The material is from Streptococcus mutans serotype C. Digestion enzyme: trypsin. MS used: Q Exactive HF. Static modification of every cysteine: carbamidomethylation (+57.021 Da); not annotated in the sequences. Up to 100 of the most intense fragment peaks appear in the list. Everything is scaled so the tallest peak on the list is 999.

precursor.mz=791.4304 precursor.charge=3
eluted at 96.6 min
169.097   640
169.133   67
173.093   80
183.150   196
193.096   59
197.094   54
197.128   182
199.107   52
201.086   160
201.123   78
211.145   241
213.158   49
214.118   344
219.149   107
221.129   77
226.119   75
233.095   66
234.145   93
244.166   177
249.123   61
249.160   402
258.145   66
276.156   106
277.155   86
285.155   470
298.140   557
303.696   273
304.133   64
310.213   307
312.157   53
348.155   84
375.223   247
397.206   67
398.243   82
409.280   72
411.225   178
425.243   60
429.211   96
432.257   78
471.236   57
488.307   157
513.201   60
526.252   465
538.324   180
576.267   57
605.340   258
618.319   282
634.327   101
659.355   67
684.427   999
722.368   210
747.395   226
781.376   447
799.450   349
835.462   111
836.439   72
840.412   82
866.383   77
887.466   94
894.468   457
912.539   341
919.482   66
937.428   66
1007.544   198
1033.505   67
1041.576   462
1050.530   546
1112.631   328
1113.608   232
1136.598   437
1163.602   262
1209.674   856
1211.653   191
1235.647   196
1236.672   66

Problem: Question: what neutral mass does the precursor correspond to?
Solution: 2371.269 Da = 3 × (m/z − 1.00728).

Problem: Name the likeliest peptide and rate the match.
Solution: YIDNKITMAIPAEIDPVIVEK (prob. 99%)

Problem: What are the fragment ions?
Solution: 276.156 y2; 375.223 y3; 488.307 y4; 684.427 y6; 799.450 y7; 912.539 y8; 1041.576 y9; 1112.631 y10; 1209.674 y11; 605.340 y11++; 277.155 b2; 634.327 b5; 747.395 b6; 1050.530 b9; 1163.602 b10; 1113.608 b20++; 258.145 y2-H2O; 1033.505 b9-NH3; 722.368 b13-NH3++; 249.160 a2; 169.097 internal-PA; 169.133 internal-PV-CO; 173.093 internal-AE-CO; 183.150 internal-IP-CO; 197.128 internal-PV; 201.086 internal-AE; 211.145 internal-IP; 213.158 internal-VI; 233.095 internal-TM; 298.140 internal-PAE; 304.133 internal-TMA; 310.213 internal-PVI; 312.157 internal-DPV; 409.280 internal-PVIV; 411.225 internal-IPAE; 526.252 internal-PAEID; 538.324 internal-PVIVE

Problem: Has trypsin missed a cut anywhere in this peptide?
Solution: The number of missed sites is 1: after K5.